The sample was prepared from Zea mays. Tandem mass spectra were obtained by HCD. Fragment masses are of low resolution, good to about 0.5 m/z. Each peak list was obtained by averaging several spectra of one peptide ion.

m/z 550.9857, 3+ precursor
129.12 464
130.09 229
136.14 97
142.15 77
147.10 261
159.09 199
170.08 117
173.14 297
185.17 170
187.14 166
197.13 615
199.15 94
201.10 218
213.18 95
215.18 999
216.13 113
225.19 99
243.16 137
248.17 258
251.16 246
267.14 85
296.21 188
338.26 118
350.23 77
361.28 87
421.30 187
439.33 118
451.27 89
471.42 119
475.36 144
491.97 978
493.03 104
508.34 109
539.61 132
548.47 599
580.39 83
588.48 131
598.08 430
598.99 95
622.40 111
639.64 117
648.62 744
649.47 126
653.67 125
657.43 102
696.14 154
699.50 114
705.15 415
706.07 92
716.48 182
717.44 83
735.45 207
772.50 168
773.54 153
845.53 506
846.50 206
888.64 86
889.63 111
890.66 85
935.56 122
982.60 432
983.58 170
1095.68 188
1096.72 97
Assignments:
m/z 147.10: y1
m/z 248.17: y2
m/z 361.28: y3
m/z 475.36: y4
m/z 588.48: y5
m/z 716.48: y6
m/z 845.53: y7
m/z 982.60: y8
m/z 491.97: y8(2+)
m/z 1095.68: y9
m/z 548.47: y9(2+)
m/z 598.08: y10(2+)
m/z 648.62: y11(2+)
m/z 705.15: y12(2+)
m/z 508.34: y13(3+)
m/z 243.16: b2
m/z 935.56: b8
m/z 129.12: y1-H2O
m/z 699.50: y6-NH3
m/z 225.19: b2-H2O
m/z 338.26: b3-H2O
m/z 439.33: b4-H2O
m/z 215.18: a2
m/z 717.44: y6 iso1
m/z 846.50: y7 iso1
m/z 983.58: y8 iso1
m/z 1096.72: y9 iso1
Assignment: EILTVLHEQLNLTK
Estimated probability: 99%
Modifications: none | Formula: C74H127N19O23 | Matched intensity: 60% | Cleavages seen: 13 of 13